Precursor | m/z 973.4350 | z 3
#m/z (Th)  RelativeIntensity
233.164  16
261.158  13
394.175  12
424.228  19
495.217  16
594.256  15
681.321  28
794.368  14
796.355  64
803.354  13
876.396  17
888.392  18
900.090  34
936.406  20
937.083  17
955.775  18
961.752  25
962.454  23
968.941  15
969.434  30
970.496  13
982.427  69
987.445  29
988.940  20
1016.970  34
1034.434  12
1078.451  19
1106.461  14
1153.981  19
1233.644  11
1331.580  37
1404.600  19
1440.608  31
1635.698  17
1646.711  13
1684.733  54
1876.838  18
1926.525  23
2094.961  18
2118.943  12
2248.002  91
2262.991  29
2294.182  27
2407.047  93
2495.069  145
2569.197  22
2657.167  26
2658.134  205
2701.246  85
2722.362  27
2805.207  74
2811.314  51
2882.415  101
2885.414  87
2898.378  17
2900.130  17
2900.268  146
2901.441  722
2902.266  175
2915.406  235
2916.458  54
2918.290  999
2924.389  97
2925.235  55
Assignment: IFYSC[Carbamidomethyl]NTGYKPFTGNWWDSVTC[Carbamidomethyl]SK (99%)
Modified residues: carbamidomethylation on C5 and carbamidomethylation on C22 | Theoretical neutral mass: 2917.2840 Da | Precursor error: -0.3 ppm | Share of listed intensity explained: 45% | Measured neutral mass: 2917.283 Da | Order not fixed by the main ion series: S4-C5, N6-T7, G8-Y9, P11-F12, T13-W16, S19-V20, C22-K24
Ion assignments: 233.164: a2; 261.158: b2; 394.175: y3; 424.228: b3; 495.217: y4; 681.321: y6; 796.355: y7; 968.941: b16 2+; 982.427: y8; 1016.970: y17 2+; 1106.461: b9; 1153.981: b19-H2O 2+; 1440.608: y12; 1684.733: y14; 2248.002: y19; 2407.047: b20-NH3; 2495.069: y21; 2658.134: y22; 2805.207: y23; 2918.290: precursor

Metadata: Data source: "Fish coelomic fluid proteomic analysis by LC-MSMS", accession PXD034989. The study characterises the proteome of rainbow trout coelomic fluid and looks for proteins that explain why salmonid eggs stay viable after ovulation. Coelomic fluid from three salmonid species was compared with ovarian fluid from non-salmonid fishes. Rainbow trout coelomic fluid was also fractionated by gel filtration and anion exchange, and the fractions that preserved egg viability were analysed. The enzyme used for digestion was trypsin. These spectra were measured on timsTOF Pro.